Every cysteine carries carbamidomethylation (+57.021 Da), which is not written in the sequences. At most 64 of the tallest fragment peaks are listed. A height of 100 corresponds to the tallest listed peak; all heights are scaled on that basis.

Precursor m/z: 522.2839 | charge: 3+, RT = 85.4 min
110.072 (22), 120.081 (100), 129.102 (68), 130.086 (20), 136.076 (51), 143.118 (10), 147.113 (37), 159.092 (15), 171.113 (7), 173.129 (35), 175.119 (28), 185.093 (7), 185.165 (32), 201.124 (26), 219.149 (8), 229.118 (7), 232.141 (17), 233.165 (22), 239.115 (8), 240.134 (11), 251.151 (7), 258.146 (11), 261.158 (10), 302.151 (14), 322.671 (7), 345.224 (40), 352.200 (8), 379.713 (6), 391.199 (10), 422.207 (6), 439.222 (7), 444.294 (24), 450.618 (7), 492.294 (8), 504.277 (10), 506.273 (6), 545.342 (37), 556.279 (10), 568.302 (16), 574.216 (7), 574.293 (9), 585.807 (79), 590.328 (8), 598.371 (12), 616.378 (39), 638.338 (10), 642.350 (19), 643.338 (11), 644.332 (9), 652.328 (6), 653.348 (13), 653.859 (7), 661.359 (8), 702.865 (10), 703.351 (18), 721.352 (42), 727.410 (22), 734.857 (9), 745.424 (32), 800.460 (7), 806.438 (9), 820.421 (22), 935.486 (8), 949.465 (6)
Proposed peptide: KQTESFVEATVLGR
Match confidence: confident, 99%
PTMs: none
Matched intensity: 37%
Protein match: U3 small nucleolar RNA-associated protein 22 (UTP22, P53254)
Protein positions: 354-367
Matched peaks: b2-H2O++ 120.081 | y1+ 175.119 | y2+ 232.141 | b2-NH3+ 240.134 | y3+ 345.224 | y4+ 444.294 | y5+ 545.342 | b5-H2O+ 556.279 | y6-H2O+ 598.371 | y6+ 616.378 | b6+ 721.352 | y7-H2O+ 727.410 | y7+ 745.424 | b7+ 820.421 | b8+ 949.465

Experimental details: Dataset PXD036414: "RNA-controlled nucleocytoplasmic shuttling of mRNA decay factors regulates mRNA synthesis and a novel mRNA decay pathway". Derived from Saccharomyces cerevisiae. Recorded for this sample: treatment: anti-FLAG pull-down (bait Xrn1-FLAG); extract: SDS-PAGE in-gel tryptic digest. Enzymatic digestion was performed using trypsin. Instrument: Q Exactive; fragmentation: HCD.